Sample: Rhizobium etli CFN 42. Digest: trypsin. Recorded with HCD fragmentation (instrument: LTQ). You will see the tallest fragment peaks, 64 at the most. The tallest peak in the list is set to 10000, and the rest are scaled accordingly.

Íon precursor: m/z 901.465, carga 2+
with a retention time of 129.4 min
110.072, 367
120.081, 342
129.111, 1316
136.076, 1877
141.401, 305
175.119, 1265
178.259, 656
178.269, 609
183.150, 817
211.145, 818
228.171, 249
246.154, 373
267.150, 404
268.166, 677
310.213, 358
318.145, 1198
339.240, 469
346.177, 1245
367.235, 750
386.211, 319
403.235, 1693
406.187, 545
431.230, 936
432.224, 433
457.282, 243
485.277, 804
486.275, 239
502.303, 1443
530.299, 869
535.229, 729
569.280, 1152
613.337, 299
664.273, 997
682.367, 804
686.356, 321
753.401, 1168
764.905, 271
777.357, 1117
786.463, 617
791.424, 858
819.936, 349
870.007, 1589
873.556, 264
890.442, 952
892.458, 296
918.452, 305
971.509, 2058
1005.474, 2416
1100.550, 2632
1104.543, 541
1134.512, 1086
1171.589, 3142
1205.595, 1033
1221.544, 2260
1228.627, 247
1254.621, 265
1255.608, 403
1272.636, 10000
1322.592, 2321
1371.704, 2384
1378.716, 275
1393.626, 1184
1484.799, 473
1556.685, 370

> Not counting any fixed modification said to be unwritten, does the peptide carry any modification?
Negative.

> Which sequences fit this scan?
YGPLVTAEAFALHQER - very high

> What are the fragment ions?
110.072 -> imm. H | 120.081 -> imm. F | 136.076 -> imm. Y | 175.119 -> y1 | 183.150 -> int PL-CO | 211.145 -> int PL | 268.166 -> int GPL | 310.213 -> int PLV | 318.145 -> b3 | 367.235 -> int GPLV | 403.235 -> a4 | 431.230 -> b4 | 432.224 -> y3 | 502.303 -> a5 | 530.299 -> b5 | 569.280 -> y4 | 613.337 -> b6-H2O | 682.367 -> y5 | 686.356 -> y12++ | 753.401 -> y6 | 791.424 -> y14++ | 819.936 -> y15++ | 892.458 -> parent-H2O++ | 971.509 -> y8 | 1100.550 -> y9 | 1171.589 -> y10 | 1254.621 -> y11-H2O | 1255.608 -> y11-NH3 | 1272.636 -> y11 | 1371.704 -> y12 | 1484.799 -> y13